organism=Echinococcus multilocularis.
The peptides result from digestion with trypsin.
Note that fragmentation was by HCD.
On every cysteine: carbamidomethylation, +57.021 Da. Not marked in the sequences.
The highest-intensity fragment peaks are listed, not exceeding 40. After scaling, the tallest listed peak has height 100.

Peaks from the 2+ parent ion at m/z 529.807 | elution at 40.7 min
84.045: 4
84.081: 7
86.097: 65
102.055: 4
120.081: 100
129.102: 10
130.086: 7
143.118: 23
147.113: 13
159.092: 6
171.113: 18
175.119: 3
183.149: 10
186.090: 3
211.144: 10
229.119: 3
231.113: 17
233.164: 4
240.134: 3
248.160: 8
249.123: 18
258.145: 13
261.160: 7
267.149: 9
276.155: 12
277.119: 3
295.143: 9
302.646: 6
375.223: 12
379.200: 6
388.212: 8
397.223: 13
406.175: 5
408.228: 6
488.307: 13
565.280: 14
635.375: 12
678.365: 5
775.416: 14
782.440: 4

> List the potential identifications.
* GLLPIWMTK (0.99)

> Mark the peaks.
84.081 K-NH3 immonium
86.097 L/I immonium
129.102 y1-H2O
130.086 y1-NH3
143.118 a2
147.113 y1
159.092 W immonium
171.113 b2
248.160 y2
379.200 y3
388.212 y6++
397.223 int PIW
565.280 y4
678.365 y5
775.416 y6
Another precursor seems to contribute: EFFFLVEK (2+), giving y2 276.155, b2 277.119, y3 375.223, y4 488.307, y5 635.375, y6 782.440